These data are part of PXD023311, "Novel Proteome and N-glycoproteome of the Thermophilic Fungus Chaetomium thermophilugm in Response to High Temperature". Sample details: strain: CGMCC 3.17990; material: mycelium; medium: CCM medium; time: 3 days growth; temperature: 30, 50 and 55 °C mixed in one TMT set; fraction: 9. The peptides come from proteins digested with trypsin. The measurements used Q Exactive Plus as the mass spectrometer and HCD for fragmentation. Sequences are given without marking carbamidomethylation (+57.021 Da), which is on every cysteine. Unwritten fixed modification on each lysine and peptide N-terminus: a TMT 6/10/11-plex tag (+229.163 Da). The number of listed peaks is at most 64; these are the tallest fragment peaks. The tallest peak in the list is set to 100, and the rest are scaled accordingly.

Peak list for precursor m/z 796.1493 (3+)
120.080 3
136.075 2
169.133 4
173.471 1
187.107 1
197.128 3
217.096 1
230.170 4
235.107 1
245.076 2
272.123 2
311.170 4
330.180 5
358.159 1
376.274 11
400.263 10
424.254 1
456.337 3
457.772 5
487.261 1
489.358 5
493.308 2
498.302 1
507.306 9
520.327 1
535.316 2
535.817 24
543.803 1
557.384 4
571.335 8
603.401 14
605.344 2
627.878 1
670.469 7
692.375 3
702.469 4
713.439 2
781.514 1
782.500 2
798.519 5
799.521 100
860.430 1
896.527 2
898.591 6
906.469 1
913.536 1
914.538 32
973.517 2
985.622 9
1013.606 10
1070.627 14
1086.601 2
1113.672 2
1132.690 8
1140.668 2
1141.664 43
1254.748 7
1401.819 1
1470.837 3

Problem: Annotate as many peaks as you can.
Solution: Imm-F = 120.08; internal VP-CO = 169.13; internal SV = 187.11; internal VP = 197.13; internal FS-H2O = 217.10; cleaved tag = 230.17; internal FS = 235.11; internal ED = 245.08; internal DVG = 272.12; internal PVN = 311.17; internal LED = 358.16; y1 = 376.27; y5++ = 400.26; internal PVNL = 424.25; b2 = 456.34; y2 = 489.36; b3 = 557.38; y3 = 603.40; b4 = 670.47; y4 = 702.47; y5-NH3 = 782.50; b6-H2O = 896.53; y6 = 898.59; b6 = 914.54; y7 = 985.62; b7 = 1013.61; b8 = 1070.63; a9 = 1113.67; y8 = 1132.69; b9 = 1141.66; b10 = 1254.75; b11 = 1401.82; b12-H2O = 1470.84

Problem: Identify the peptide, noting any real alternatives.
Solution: LLTLEDVGAIFSVPVNLK
Confidence: 0.99